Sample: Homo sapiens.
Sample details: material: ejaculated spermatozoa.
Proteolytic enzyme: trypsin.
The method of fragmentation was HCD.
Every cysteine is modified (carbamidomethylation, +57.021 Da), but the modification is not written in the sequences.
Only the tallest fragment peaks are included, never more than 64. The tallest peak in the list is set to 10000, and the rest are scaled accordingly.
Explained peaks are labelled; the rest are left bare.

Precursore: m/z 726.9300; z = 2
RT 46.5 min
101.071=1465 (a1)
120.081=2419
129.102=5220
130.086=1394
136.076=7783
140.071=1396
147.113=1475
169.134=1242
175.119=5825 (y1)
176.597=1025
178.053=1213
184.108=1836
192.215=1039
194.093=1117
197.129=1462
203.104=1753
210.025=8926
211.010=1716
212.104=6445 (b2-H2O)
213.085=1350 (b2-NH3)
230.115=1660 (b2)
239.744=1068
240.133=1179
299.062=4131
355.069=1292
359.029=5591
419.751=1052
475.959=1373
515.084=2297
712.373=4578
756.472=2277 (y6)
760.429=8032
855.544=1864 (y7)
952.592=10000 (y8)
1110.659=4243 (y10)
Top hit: QTIGTPVIQLLNR (confidence 99%)
PTMs: none; Explained intensity: 33%; Bonds covered: 6 of 12; Protein match: DC-STAMP domain-containing protein 2 (DCST2, Q5T1A1); Organism: Homo sapiens; Neutral mass: 1451.845 Da